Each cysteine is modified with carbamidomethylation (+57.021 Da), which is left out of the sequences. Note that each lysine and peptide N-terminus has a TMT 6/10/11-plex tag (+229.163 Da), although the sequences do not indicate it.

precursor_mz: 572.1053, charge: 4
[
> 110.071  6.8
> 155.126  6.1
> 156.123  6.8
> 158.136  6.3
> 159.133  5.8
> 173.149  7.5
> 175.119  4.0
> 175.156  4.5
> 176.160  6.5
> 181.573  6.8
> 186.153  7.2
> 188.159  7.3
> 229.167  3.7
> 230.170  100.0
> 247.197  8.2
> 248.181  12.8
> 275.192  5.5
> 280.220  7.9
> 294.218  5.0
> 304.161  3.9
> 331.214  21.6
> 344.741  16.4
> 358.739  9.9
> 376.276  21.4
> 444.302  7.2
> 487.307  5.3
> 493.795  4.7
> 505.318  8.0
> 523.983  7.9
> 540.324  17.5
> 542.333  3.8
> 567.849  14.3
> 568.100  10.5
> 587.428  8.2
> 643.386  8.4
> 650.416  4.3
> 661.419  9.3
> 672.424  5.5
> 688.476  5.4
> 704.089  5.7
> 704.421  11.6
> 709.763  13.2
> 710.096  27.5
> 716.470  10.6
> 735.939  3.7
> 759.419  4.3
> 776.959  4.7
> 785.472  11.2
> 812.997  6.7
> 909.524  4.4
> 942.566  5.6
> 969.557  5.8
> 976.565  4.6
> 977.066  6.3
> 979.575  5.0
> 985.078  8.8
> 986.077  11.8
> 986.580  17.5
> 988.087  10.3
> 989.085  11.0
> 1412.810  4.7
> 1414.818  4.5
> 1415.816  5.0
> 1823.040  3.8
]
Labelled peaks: [(230.170, "tag ion"), (294.218, "b1^2"), (331.214, "y3^2"), (358.739, "b2^2"), (376.276, "y1"), (487.307, "y2-H2O"), (493.795, "y6^2"), (505.318, "y2"), (523.983, "y9^3"), (542.333, "b8^3"), (567.849, "prec-NH3^4"), (568.100, "prec-NH3^4+i"), (587.428, "b1"), (650.416, "b5^2"), (661.419, "y3"), (672.424, "y7^2"), (688.476, "a2"), (716.470, "b2"), (759.419, "y4-NH3"), (776.959, "y9-NH3^2"), (785.472, "y9^2"), (812.997, "b8^2"), (909.524, "int PEKPID"), (942.566, "b4"), (969.557, "y6-NH3"), (986.580, "y6")]
Likeliest peptide: KEPEKPIDREK
Confidence in the match: firm
PTMs: only the fixed ones | Elemental formula: C91[13C]16H181N21[15N]4O28 | Calculated monoisotopic mass: 2284.3926 Da | Mass error: -0.2 ppm | Bond coverage: 7 of 10 | Observed mass: 2284.392 Da | Order not fixed by the main ion series: P3-E4, P6-D8

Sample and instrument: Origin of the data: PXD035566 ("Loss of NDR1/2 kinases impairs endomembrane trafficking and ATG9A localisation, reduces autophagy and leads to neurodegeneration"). Organism of origin: Mus musculus. Sample details: strain: C57BL/6J background; material: hippocampus; time: postnatal day 20; extract: total proteome (phospho-enrichment flow-through), high-pH reversed-phase fraction; tmt mix: 5 control and 5 Ndr1/2 double knockout hippocampi; fraction: high-pH fraction 4. Digestion: trypsin. Data were collected with HCD fragmentation on Orbitrap Eclipse.